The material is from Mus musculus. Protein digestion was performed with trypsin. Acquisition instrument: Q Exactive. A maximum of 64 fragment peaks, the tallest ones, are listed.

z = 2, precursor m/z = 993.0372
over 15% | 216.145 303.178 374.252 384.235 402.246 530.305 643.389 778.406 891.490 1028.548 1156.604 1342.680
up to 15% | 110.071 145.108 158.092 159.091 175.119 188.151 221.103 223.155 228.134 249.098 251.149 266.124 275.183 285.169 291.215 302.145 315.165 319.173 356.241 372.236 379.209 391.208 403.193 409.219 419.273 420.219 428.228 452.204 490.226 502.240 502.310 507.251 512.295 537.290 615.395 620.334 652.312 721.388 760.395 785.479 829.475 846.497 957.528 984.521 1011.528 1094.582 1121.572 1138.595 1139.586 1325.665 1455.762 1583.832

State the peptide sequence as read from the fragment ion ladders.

The neutral mass of the precursor (m/z 993.0372, 2+) is 1984.060 Da.

y series read C-terminus first; origin at water plus a proton (19.018):
y1 175.119: +156.101 = R
y3 319.173: +144.054 = perhaps G + S (order unknown)
y4 420.219: +101.046 = T
y5 507.251: +87.032 = S
y6 620.334: +113.083 = L/I
y7 721.388: +101.054 = T
y8 778.406: +57.018 = G
y9 891.490: +113.084 = L/I
y10 1028.548: +137.058 = H
y11 1156.604: +128.056 = Q
y12 1342.680: +186.076 = W
y13 1455.762: +113.082 = L/I
y14 1583.832: +128.070 = Q
Going from the last y ion to the whole peptide (MH+): 401.24 = perhaps A + W, or R + T, after taking off the terminal +144.10 (order unknown)

The b-ion series, read from the N-terminus, with a start of 1.007 (one proton):
b1 216.145: +215.138 = A with the terminal +144.10
b2 303.178: +87.033 = S
b3 402.246: +99.068 = V
b4 530.305: +128.059 = Q
b5 643.389: +113.084 = L/I
b6 829.475: +186.086 = W
b7 957.528: +128.053 = Q
b8 1094.582: +137.054 = H

That gives (+144.10)-ASVQLWQHLGTLST[gap 144.054]R; these steps do not settle the rest. Leu and Ile weigh the same, so both are written L.

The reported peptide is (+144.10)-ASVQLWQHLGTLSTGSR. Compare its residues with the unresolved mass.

- GS: calculated 144.053, observed 144.054
Its calculated mass is 1984.061 Da, and the precursor gives 1984.060.

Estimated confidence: 0.99
Peaks accounted for: {"b4": 530.305, "b3": 402.246, "b5": 643.389, "b2": 303.178, "y10": 1028.548, "a3": 374.252, "y8": 778.406, "y9": 891.490, "y12": 1342.680, "b1": 216.145, "y11": 1156.604, "b3-H2O": 384.235, "a4": 502.310, "y1": 175.119, "b7": 957.528, "intact tag": 145.108, "a1": 188.151, "imm(H)": 110.071, "y11-NH3": 1139.586, "y5": 507.251, "y13": 1455.762, "b2-H2O": 285.169, "internal-HL": 251.149, "y4": 420.219, "internal-WQH": 452.204, "y10-NH3": 1011.528, "a2": 275.183, "a5": 615.395, "internal-HL-CO": 223.155, "y6": 620.334, "y7": 721.388, "b6": 829.475, "y3": 319.173, "y14": 1583.832, "y11-H2O": 1138.595, "y12-NH3": 1325.665, "y3-NH3": 302.145, "imm(W)": 159.091, "internal-VQ": 228.134, "y1-NH3": 158.092, "b8": 1094.582, "b4-H2O": 512.295, "y4-NH3": 403.193, "prec-NH3 2+": 984.521, "y5-NH3": 490.226, "y8-H2O": 760.395, "internal-QHL": 379.209, "internal-QH": 266.124, "internal-SVQ": 315.165, "internal-QLW": 428.228, "internal-HLGT": 409.219}